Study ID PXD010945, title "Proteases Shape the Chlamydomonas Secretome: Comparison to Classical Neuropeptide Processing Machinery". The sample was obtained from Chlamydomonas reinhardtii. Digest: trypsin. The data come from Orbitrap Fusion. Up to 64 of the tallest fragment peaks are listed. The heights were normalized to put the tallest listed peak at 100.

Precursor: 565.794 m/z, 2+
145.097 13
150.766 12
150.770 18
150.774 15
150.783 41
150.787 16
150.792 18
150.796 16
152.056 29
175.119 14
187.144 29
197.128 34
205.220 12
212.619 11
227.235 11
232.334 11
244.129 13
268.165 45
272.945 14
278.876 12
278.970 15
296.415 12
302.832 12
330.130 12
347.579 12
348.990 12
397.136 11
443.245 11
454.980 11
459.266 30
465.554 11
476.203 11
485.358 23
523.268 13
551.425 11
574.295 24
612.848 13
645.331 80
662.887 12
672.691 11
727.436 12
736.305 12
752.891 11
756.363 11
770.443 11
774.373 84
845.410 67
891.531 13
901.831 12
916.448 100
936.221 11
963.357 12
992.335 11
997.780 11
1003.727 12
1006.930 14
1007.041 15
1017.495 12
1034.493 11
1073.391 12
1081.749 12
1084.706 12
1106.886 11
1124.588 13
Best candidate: LTAAEADAAAAR - 0.99
Modifications: none; Chemical formula: C46H79N15O18; Calculated mass: 1129.5728 Da; Matched intensity: 44%; Bond coverage: 8 of 11; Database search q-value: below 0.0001; Protein: NUA/TPR/MLP1-2-like domain-containing protein (CHLRE_11g468356v5, A0A2K3D847); Position in protein: 1084-1095; Species: Chlamydomonas reinhardtii; Measured neutral mass: 1129.573 Da
Fragment assignments:
145.097 13 ?
150.766 12 ?
150.770 18 ?
150.774 15 ?
150.783 41 ?
150.787 16 ?
150.792 18 ?
150.796 16 ?
152.056 29 ?
175.119 14 y1
187.144 29 a2
197.128 34 b2-H2O
205.220 12 ?
212.619 11 ?
227.235 11 ?
232.334 11 ?
244.129 13 TAA internal
268.165 45 b3-H2O
272.945 14 ?
278.876 12 ?
278.970 15 ?
296.415 12 ?
302.832 12 ?
330.130 12 ?
347.579 12 ?
348.990 12 ?
397.136 11 ?
443.245 11 ?
454.980 11 ?
459.266 30 y5
465.554 11 ?
476.203 11 ?
485.358 23 ?
523.268 13 ?
551.425 11 ?
574.295 24 y6
612.848 13 ?
645.331 80 y7
662.887 12 ?
672.691 11 ?
727.436 12 ?
736.305 12 ?
752.891 11 ?
756.363 11 y8-H2O
770.443 11 ?
774.373 84 y8
845.410 67 y9
891.531 13 ?
901.831 12 ?
916.448 100 y10
936.221 11 ?
963.357 12 ?
992.335 11 ?
997.780 11 ?
1003.727 12 ?
1006.930 14 ?
1007.041 15 ?
1017.495 12 y11
1034.493 11 ?
1073.391 12 ?
1081.749 12 ?
1084.706 12 ?
1106.886 11 ?
1124.588 13 ?